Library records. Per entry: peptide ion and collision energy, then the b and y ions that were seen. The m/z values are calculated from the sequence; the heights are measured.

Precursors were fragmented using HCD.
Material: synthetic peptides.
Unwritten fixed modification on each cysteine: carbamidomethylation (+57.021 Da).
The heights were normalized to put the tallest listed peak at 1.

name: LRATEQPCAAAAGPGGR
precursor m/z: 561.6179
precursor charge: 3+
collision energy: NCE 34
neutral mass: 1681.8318
#m/e Int. assignment
175.119 0.040 y1
193.611 0.060 y4^2
222.122 0.020 y5^2
270.192 0.030 b2
286.164 0.020 b5^2
289.162 0.020 y3
350.193 0.110 b6^2
386.215 0.180 y4
398.719 0.070 b7^2
442.277 0.040 b4
443.236 0.560 y5
478.735 0.080 b8^2
492.738 0.130 y11^2
514.273 0.650 y6
549.772 0.080 b10^2
571.320 0.290 b5
585.310 0.560 y7
656.347 0.540 y8
699.378 1.000 b6
727.385 0.440 y9
887.415 0.110 y10
956.462 0.050 b8
984.468 0.120 y11
1027.499 0.060 b9
1098.536 0.030 b10

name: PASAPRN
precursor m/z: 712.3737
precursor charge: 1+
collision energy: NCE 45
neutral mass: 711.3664
#m/e Int. assignment
169.097 0.400 b2
256.129 1.000 b3
327.166 0.675 b4
386.215 0.475 y3
457.252 0.250 y4
580.320 0.575 b6

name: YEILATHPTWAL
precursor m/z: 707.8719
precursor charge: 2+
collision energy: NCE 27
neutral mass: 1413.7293
#m/e Int. assignment
132.102 0.200 y1
203.139 0.110 y2
293.113 1.000 b2
406.197 0.390 b3
519.281 0.100 b4
587.319 0.160 y5
642.325 0.130 b11^2
825.425 0.180 y7
896.462 0.460 y8
1009.547 0.530 y9
1026.526 0.080 b9
1122.631 0.420 y10
1212.605 0.130 b10
1283.642 0.110 b11

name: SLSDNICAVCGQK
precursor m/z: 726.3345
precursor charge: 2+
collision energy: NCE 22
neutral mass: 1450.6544
#m/e Int. assignment
147.113 0.210 y1
201.123 0.240 b2
275.171 0.100 y2
288.155 0.110 b3
332.193 0.090 y3
403.182 0.080 b4
492.223 0.250 y4
517.225 0.090 b5
591.292 0.100 y5
626.276 0.320 y11^2
630.309 0.200 b6
662.329 0.160 y6
822.360 1.000 y7
935.444 0.120 y8
960.445 0.090 b9
1049.487 0.150 y9
1164.514 0.110 y10
1251.546 0.240 y11

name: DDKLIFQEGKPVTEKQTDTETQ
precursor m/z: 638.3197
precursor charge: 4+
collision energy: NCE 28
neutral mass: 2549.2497
#m/e Int. assignment
147.076 1.000 y1
231.061 0.010 b2
248.124 0.500 y2
359.156 0.130 b3
366.700 0.010 b6^2
430.729 0.020 b7^2
472.240 0.270 b4
495.251 0.010 b8^2
585.324 0.310 b5
587.809 0.030 b10^2
619.663 0.020 b16^3
653.346 0.070 b17^3
685.869 0.050 b12^2
691.688 0.120 b18^3
725.371 0.100 b19^3
731.374 0.020 y19^3
732.393 0.120 b6
736.393 0.030 b13^2
768.385 0.140 b20^3
781.389 0.040 y14^2
800.914 0.060 b14^2
802.067 0.100 b21^3
860.451 0.070 b7
864.962 0.050 b15^2
928.991 0.040 b16^2
979.515 0.040 b17^2
989.494 0.060 b8
1037.029 0.030 b18^2
1046.515 0.040 b9
1087.552 0.030 b19^2
1152.074 0.030 b20^2
1174.610 0.050 b10

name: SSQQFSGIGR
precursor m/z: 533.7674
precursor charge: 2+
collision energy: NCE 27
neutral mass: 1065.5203
#m/e Int. assignment
175.071 0.150 b2
175.119 0.160 y1
232.140 0.300 y2
303.130 0.080 b3
318.677 0.030 y6^2
345.224 0.050 y3
402.246 0.310 y4
431.188 0.180 b4
446.735 0.200 y8^2
489.278 0.780 y5
578.257 0.070 b5
636.346 1.000 y6
764.405 0.820 y7
892.464 0.220 y8

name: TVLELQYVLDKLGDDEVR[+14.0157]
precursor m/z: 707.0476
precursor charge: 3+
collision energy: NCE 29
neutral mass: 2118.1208
#m/e Int. assignment
189.135 0.030 y1
201.123 0.390 b2
288.203 0.040 y2
314.207 0.060 b3
417.246 0.040 y3
443.250 0.060 b4
473.254 0.030 y8^2
530.767 0.040 y9^2
532.273 0.050 y4
556.334 0.010 b5
587.309 0.060 y10^2
636.843 0.080 y11^2
647.299 0.030 y5
704.321 0.180 y6
718.375 0.210 y12^2
782.404 0.170 y13^2
817.405 0.100 y7
838.946 0.350 y14^2
847.456 0.010 b7
903.468 0.380 y15^2
945.500 0.070 y8
946.524 0.030 b8
960.010 1.000 y16^2
1009.544 0.020 y17^2
1060.527 0.070 y9
1173.611 0.090 y10
1174.635 0.040 b10
1272.679 0.040 y11
1435.743 0.030 y12

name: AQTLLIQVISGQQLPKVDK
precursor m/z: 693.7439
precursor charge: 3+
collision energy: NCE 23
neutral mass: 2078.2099
#m/e Int. assignment
147.113 0.020 y1
200.103 0.320 b2
301.151 0.100 b3
414.235 0.040 b4
527.319 0.040 b5
550.309 0.020 y10^2
586.356 0.040 y5
606.851 0.040 y11^2
640.403 0.020 b6
656.385 0.050 y12^2
720.414 0.160 y13^2
776.956 0.300 y14^2
833.499 0.320 y15^2
890.041 0.240 y16^2
940.564 1.000 y17^2
1099.611 0.030 y10
1212.695 0.020 y11

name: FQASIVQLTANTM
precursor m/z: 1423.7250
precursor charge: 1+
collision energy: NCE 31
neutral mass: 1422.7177
#m/e Int. assignment
276.134 1.000 b2
347.171 0.570 b3
434.203 0.370 b4
547.287 0.390 b5
646.356 0.330 b6
774.414 0.350 b7
887.499 0.350 b8
988.546 0.160 b9

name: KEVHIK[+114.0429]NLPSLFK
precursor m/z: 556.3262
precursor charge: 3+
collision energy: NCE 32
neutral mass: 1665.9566
#m/e Int. assignment
147.113 0.570 y1
258.145 0.050 b2
294.181 0.490 y2
296.179 0.090 y5^2
357.213 0.070 b3
407.265 0.110 y3
425.251 0.130 b6^2
482.272 0.280 b7^2
494.272 0.390 b4
530.811 0.130 y8^2
538.814 0.250 b8^2
587.341 0.120 b9^2
591.350 1.000 y5
607.356 0.280 b5
630.857 0.120 b10^2
655.883 0.310 y10^2
687.399 0.190 b11^2
704.434 0.140 y6
705.417 0.170 y11^2
760.933 0.120 b12^2
769.938 0.390 y12^2
818.477 0.390 y7
1060.615 0.230 y8
1076.621 0.080 b8
1173.699 0.070 y9

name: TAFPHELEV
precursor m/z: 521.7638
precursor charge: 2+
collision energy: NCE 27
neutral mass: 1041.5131
#m/e Int. assignment
118.086 0.360 y1
173.092 0.930 b2
247.129 0.050 y2
320.160 0.140 b3
342.161 0.030 b6^2
362.187 0.020 y6^2
398.703 0.040 b7^2
435.721 0.190 y7^2
463.224 0.120 b8^2
471.240 0.020 y8^2
489.255 0.020 y4
554.272 0.040 b5
626.314 0.370 y5
683.315 0.120 b6
723.367 0.850 y6
796.399 0.220 b7
870.436 1.000 y7
925.441 0.490 b8
941.473 0.110 y8

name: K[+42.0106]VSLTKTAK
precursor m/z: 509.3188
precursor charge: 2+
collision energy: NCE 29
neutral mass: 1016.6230
#m/e Int. assignment
147.113 0.130 y1
218.150 0.040 y2
270.181 0.270 b2
319.198 0.060 y3
357.213 0.080 b3
374.732 0.020 y7^2
447.293 0.040 y4
548.340 0.100 y5
661.424 0.080 y6
748.456 1.000 y7
800.488 0.020 b7
847.525 0.140 y8
871.525 0.040 b8